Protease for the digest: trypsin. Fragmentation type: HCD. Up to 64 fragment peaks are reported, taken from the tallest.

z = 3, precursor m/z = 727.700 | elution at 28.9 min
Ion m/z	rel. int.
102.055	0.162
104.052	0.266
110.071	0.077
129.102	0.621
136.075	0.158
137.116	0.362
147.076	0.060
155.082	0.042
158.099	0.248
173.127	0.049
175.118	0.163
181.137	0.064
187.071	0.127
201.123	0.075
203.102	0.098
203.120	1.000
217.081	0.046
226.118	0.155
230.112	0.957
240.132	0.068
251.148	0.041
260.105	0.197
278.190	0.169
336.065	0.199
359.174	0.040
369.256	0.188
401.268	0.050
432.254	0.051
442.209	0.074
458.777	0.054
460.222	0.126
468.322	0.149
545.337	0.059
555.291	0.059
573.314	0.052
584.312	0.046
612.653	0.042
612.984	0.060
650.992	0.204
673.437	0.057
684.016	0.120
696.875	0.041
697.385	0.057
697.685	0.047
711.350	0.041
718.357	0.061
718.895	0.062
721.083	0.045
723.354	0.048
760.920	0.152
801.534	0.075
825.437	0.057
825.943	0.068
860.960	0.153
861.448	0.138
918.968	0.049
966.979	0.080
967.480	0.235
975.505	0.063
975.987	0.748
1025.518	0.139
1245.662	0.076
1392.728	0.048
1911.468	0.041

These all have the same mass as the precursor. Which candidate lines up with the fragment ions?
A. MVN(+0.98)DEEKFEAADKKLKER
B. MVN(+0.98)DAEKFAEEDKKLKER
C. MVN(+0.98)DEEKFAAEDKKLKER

(B)

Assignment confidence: 99%
Assignments: [(102.06, "immonium E"), (104.05, "immonium M"), (175.12, "y1"), (203.12, "a2"), (401.27, "y6++"), (432.25, "y3"), (458.78, "y7++"), (545.34, "y4"), (612.65, "y15+++"), (612.98, "y15+++ iso1"), (650.99, "y16+++"), (673.44, "y5"), (684.02, "y17+++"), (696.88, "y11++"), (760.92, "y12++"), (801.53, "y6"), (825.44, "y13++"), (825.94, "y13++ iso1"), (860.96, "y14++"), (966.98, "y16-H2O++"), (967.48, "y16-NH3++"), (975.99, "y16++"), (1025.52, "y17++"), (1245.66, "y10"), (1392.73, "y11")]